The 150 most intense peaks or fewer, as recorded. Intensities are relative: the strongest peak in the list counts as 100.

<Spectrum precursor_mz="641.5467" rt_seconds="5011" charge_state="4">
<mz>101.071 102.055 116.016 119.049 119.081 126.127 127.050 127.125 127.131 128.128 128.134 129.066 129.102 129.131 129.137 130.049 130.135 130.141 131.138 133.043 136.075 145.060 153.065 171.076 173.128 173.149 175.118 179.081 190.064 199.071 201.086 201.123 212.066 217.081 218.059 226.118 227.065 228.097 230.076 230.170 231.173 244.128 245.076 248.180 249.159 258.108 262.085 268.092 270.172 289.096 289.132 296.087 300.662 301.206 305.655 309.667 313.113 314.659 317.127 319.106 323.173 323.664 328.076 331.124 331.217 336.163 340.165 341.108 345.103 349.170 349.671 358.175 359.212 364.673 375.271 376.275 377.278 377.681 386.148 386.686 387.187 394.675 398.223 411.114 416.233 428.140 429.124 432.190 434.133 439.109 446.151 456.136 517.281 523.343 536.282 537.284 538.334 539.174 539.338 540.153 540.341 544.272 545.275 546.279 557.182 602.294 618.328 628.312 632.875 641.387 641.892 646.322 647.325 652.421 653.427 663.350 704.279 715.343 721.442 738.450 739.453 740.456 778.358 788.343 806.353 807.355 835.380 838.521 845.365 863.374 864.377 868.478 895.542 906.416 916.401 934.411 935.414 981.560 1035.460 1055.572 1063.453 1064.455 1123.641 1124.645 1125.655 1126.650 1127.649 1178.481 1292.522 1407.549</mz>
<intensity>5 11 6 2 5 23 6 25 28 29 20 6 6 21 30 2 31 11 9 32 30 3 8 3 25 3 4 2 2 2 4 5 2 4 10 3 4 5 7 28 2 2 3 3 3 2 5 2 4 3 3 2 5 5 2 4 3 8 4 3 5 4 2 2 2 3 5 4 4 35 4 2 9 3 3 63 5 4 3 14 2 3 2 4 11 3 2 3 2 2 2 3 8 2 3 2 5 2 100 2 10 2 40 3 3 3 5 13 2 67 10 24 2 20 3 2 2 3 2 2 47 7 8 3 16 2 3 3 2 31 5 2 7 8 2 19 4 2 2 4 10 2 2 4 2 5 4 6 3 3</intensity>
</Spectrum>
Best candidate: [+229.1629]-EGETC[+57.0215]GAEDNDTC[+57.0215]GVSLYK[+229.1629], 99%
Formula: C99[13C]8H169N25[15N]2O41S2 | Theoretical neutral mass: 2562.1620 Da | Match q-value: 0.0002 | From protein: Fibulin-2 (Fbln2, P37889) | Residues: 488-506 | Observed mass: 2562.158 Da
Ions assigned: y2 (539.338) | y1 (376.275) | y4 (739.453) | b3 (545.275) | C(cam) immonium (133.043) | b6 (863.374) | reporter ion (130.135) | Y immonium (136.075) | reporter ion (129.137) | reporter ion (128.128) | reporter ion (127.131) | cleaved tag (230.170) | reporter ion (127.125) | int. SL-28 (173.128) | b4 (646.322) | reporter ion (126.127) | reporter ion (129.131) | reporter ion (128.134) | y3 (652.421) | b7 (934.411) | b5 (806.353) | b4-18 (628.312) | b2 (416.233) | E immonium (102.055) | reporter ion (130.141) | y2 13C (540.341) | int. C[+57.0215]G (218.059) | b8 (1063.453) | reporter ion (131.138) | b1 (359.212) | a3 (517.281) | a5 (778.358) | a7 (906.416) | y6 (895.542) | int. DN (230.076) | y4 13C (740.456) | int. GA (129.066) | b9 (1178.481) | int. SL (201.123) | b6 13C (864.377) | int. TC[+57.0215] (262.085) | int. GA-28 (101.071) | a4 (618.328) | y1 13C (377.278) | int. DT (217.081) | int. AE (201.086) | int. DND (345.103) | y2^2 (270.172) | int. ED-18 (227.065) | y7 (1055.572) | b7 13C (935.414) | int. C[+57.0215]GV (317.127) | int. NDT-18 (313.113) | int. GVS-18 (226.118) | int. TC[+57.0215]G (319.106) | b11 (1407.549) | b3 13C (546.279) | a6 (835.380) | int. C[+57.0215]GA (289.096) | y5 (838.521) | int. ED (245.076) | b5-18 (788.343) | y3 13C (653.427) | b10 (1292.522) | int. GVS (244.128) | b4 13C (647.325) | y4-18 (721.442) | int. C[+57.0215]G-28 (190.064) | b5 13C (807.355) | b6-18 (845.365) | int. GAE (258.108) | a1 (331.217) | a8 (1035.460) | int. DNDT (446.151) | int. NDT (331.124) | b7-18 (916.401) | cleaved tag 13C (231.173) | int. DT-18 (199.071) | b2-18 (398.223) | int. DTC[+57.0215]G (434.133) | b8 13C (1064.455)

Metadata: The specimen is from Mus musculus. Lysis in urea, Lys-C/trypsin digestion, TMT10plex labelling, pooled, basic pH reverse-phase fractionation into 18 fractions, nanoLC-MS/MS on Q Exactive Plus, data-dependent acquisition. Conditions of this sample: material: primary lung fibroblasts; tmt channels: control, hypoosmotic, hyperosmotic, low temperature, high temperature (duplicates) mixed in one run. The enzyme used for digestion was trypsin. For these spectra the fragmentation method was HCD.